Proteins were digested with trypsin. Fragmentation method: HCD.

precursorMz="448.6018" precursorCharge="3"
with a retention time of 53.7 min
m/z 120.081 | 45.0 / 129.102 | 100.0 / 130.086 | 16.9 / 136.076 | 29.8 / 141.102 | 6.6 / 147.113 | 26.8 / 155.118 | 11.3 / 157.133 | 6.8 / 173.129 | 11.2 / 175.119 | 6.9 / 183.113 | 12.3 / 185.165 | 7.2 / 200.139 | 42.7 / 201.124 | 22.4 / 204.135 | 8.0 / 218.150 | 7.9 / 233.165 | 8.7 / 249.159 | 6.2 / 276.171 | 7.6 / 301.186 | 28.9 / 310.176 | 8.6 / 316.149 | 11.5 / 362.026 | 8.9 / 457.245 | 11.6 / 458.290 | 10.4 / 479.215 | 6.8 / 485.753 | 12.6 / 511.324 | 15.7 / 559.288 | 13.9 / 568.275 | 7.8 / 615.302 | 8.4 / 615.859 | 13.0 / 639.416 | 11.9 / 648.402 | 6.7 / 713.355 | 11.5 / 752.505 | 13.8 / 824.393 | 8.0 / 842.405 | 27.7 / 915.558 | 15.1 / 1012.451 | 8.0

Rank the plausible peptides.
1) LSDIYLKPLPGK 0.99

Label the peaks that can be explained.
mz,ion
129.102,y1-H2O
136.076,imm(Y)
301.186,y3
147.113,y1
201.124,b2
130.086,y1-NH3
511.324,y5
915.558,y8
752.505,y7
615.859,y11^2+
183.113,b2-H2O
639.416,y6
316.149,b3
173.129,a2
458.290,y8^2+
204.135,y2
479.215,SDIY internal

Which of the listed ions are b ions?
b2 and b3.

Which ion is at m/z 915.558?
The ion y8 gives the peak at m/z 915.558; it corresponds to the last 8 residues (YLKPLPGK), charge 1+.

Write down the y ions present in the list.
y1, y2, y3, y5, y6, y7, y8 and y11.

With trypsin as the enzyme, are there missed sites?
None present.